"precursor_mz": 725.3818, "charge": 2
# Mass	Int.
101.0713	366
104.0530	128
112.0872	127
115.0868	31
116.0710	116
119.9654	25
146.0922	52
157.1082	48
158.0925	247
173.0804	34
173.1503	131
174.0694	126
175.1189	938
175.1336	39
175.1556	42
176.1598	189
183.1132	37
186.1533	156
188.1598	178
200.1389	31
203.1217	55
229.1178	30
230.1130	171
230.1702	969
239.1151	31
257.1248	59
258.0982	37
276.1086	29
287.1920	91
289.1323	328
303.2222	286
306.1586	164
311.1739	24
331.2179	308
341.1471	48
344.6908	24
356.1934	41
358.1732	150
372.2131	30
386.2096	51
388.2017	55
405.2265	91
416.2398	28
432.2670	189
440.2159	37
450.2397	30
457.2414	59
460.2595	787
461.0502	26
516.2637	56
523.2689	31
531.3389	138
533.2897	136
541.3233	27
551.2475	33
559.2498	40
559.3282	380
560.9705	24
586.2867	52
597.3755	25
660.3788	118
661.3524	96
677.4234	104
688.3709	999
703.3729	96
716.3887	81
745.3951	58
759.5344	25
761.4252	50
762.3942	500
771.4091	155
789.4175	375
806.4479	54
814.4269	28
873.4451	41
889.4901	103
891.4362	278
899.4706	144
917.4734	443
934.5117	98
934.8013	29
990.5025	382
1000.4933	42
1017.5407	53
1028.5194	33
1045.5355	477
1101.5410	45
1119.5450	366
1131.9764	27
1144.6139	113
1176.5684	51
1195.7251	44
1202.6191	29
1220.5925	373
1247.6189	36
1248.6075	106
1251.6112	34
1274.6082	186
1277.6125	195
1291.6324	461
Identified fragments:
ion	m/z
y1	175.12
y2	306.16
y3	405.23
y4	533.29
y6	762.39
y7	891.44
y8	990.50
y9	1119.55
b1	331.22
b2	460.26
b3	559.33
b4	688.37
b5	789.42
b6	917.47
b7	1045.54
b8	1144.61
y1-H2O	157.11
y1-NH3	158.09
y2-NH3	289.13
y3-NH3	388.20
y4-NH3	516.26
y9-H2O	1101.54
b3-H2O	541.32
b5-H2O	771.41
b6-H2O	899.47
a1	303.22
a2	432.27
a3	531.34
a4	660.38
a5	761.43
a7	1017.54
int EV	229.12
int TQ	230.11
int QQ	257.12
int QQV	356.19
int TQQ	358.17
int TQQV	457.24
immonium Q	101.07
immonium M	104.05
immonium R-NH3	112.09
intact tag	230.17
Ranking:
1. [+229.1629]-TEVETQQVMR (99%)
Modified residues: a TMT 6/10/11-plex tag on the N-terminus
Error: -0.4 ppm
Explained intensity: 71%
Bond coverage: 9 of 9
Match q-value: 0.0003
From protein: 5-azacytidine-induced protein 2 (AZI2, Q9H6S1)
Location: 140-149
Taxon: Homo sapiens
Residues whose order the peaks leave open: none

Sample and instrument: Origin (species): Homo sapiens. Conditions of this sample: material: lysate mix of HEK293, K-562, HepG2 cells and placenta; method: kinobeads pull-down, TMT labelled. enzyme=trypsin.